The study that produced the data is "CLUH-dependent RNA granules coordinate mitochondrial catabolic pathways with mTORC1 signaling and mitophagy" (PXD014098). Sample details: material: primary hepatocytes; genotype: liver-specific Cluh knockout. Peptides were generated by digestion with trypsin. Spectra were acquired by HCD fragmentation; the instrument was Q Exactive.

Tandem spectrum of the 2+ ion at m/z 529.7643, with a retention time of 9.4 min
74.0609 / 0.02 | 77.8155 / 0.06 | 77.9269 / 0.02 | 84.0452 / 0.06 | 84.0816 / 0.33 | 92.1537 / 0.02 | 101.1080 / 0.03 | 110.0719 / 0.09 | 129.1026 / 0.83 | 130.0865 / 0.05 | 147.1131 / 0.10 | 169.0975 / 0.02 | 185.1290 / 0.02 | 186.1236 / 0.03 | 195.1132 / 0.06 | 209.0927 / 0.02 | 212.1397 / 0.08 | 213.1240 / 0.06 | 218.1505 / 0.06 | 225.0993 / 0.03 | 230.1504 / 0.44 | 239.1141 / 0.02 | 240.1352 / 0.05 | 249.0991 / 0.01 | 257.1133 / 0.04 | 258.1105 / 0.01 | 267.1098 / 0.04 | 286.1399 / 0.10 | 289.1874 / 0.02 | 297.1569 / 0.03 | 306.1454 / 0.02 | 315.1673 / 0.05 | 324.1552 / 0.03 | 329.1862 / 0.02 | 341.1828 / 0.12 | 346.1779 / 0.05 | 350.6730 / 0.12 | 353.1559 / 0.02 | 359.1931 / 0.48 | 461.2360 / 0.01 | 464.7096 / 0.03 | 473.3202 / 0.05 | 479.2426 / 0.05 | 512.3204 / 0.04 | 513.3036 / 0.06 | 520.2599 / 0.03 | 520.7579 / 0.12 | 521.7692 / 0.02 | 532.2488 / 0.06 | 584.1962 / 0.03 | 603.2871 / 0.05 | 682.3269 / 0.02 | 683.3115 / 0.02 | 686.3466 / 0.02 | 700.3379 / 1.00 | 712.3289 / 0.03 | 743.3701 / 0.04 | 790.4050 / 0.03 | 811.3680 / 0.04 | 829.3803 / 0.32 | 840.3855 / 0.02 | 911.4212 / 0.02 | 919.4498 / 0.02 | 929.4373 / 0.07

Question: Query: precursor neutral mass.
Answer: 1057.514 Da = 2 × (m/z − 1.00728).

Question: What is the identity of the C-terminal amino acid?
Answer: Arginine, written R.

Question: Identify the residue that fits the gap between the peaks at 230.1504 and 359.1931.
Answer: The spacing comes out at 129.0427. That corresponds to glutamate (E), residue mass 129.0426.

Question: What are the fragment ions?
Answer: [(532.2488, "y(5)+"), (603.2871, "y(6)+ +A"), (700.3379, "y(7)+ +P"), (350.6730, "y(7)++"), (829.3803, "y(8)+ +E"), (479.2426, "y(9)++ +K"), (230.1504, "b(2)+ +TK"), (359.1931, "b(3)+ +E"), (682.3269, "y(7)-H2O+"), (683.3115, "y(7)-NH3+"), (811.3680, "y(8)-H2O+"), (212.1397, "b(2)-H2O+"), (213.1240, "b(2)-NH3+"), (341.1828, "b(3)-H2O+"), (74.0609, "a(1)+"), (520.7579, "prec-H2O++"), (169.0975, "int(PA)"), (258.1105, "int(AGE)"), (84.0452, "Imm-E-H2O"), (84.0816, "Imm-K-NH3"), (101.1080, "Imm-K")]

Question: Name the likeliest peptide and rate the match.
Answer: TKEPAGENGR
Assignment confidence: high

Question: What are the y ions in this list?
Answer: y5, y6, y7, y8 and y9.

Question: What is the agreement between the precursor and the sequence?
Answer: m/z (calc) = 529.7649; error = -1.1 ppm.

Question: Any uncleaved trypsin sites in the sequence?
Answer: 1 in total, after K2.

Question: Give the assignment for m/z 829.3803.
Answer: m/z 829.3803 is labelled y(8)+, which refers to the last 8 residues (EPAGENGR), charge 1+.